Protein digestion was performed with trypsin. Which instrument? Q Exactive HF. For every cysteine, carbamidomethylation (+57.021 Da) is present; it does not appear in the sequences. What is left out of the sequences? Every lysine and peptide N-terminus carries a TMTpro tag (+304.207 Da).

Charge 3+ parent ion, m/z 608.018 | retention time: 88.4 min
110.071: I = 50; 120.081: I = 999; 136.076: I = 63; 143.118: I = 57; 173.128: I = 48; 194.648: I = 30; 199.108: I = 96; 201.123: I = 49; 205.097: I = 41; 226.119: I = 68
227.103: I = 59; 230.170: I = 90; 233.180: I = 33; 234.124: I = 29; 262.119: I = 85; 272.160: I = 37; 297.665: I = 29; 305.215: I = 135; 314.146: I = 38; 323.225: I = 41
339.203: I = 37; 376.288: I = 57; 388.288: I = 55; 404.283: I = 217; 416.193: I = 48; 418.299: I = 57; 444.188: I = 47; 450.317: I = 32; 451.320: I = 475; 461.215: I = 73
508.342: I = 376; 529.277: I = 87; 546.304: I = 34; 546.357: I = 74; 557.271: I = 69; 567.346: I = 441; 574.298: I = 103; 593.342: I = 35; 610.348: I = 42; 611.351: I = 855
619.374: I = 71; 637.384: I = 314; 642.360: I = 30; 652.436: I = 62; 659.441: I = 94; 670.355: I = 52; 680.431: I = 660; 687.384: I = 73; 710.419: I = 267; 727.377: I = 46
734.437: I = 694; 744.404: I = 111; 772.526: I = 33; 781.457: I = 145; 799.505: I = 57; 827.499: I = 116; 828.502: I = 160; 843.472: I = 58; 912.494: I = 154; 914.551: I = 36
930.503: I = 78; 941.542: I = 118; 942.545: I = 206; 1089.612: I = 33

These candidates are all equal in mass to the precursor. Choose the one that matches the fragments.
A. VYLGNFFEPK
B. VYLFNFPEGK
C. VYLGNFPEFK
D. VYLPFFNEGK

Candidate B: VYLFNFPEGK. The counts of b and y ions that match are 4 for A, 9 for B, 4 for C and 6 for D.

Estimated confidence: high
Fragment ions: 451.320 -> y1 +K, 508.342 -> y2 +G, 637.384 -> y3 +E, 734.437 -> y4 +P, 404.283 -> b1 +V, 567.346 -> b2 +Y, 680.431 -> b3 +L, 827.499 -> b4 +F, 941.542 -> b5 +N, 619.374 -> y3-H2O, 376.288 -> a1, 652.436 -> a3, 799.505 -> a4, 199.108 -> int. PE-CO, 227.103 -> int. PE, 234.124 -> int. FN-CO, 262.119 -> int. FN, 120.081 -> immonium F, 136.076 -> immonium Y, 305.215 -> whole tag